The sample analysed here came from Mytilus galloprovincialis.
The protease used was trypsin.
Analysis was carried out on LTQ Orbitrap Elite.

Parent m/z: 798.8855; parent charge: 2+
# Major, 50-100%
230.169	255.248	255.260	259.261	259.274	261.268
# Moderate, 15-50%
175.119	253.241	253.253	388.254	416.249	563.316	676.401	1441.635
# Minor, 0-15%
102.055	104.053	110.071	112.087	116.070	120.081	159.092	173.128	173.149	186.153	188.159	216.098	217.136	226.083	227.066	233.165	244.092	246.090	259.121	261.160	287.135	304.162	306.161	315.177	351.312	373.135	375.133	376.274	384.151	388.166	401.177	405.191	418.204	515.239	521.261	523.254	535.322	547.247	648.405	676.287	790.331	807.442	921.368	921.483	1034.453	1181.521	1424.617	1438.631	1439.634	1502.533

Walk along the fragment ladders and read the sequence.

The 2+ precursor at m/z 798.8855 corresponds to a neutral mass of 1595.756 Da.

y series | from C-terminus | start H2O + H+ (19.018):
y1 175.119: +156.101 = R
y2 304.162: +129.043 = E
y3 418.204: +114.042 = N
y4 547.247: +129.043 = E
y5 676.287: +129.040 = E
y6 790.331: +114.044 = N
y7 921.368: +131.037 = M
y8 1034.453: +113.085 = L/I
y9 1181.521: +147.068 = F
From: last y ion; to: whole peptide (MH+); difference: 415.24 = W with the terminal +229.16

The b series is read from the N-terminus and starts from a proton (1.007):
b1 416.249: +415.242 = W with the terminal +229.16
b2 563.316: +147.067 = F
b3 676.401: +113.085 = L/I
b4 807.442: +131.041 = M
b5 921.483: +114.041 = N

The matching sequence is (tmt)-WFLMNEENER, which has a calculated mass of 1595.761 Da. Telling L from I takes more than these masses.

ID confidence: very strong, 99%
Peaks accounted for: 102.055 -> Imm-E; 104.053 -> Imm-M; 112.087 -> Imm-R-17; 120.081 -> Imm-F; 159.092 -> Imm-W; 175.119 -> y1; 230.169 -> cleaved tag; 287.135 -> y2-17; 304.162 -> y2; 373.135 -> internal-NEE; 375.133 -> internal-MNE; 388.254 -> a1; 401.177 -> y3-17; 416.249 -> b1; 418.204 -> y3; 535.322 -> a2; 547.247 -> y4; 563.316 -> b2; 648.405 -> a3; 676.287 -> y5; 676.401 -> b3; 790.331 -> y6; 807.442 -> b4; 921.368 -> y7; 921.483 -> b5; 1034.453 -> y8; 1181.521 -> y9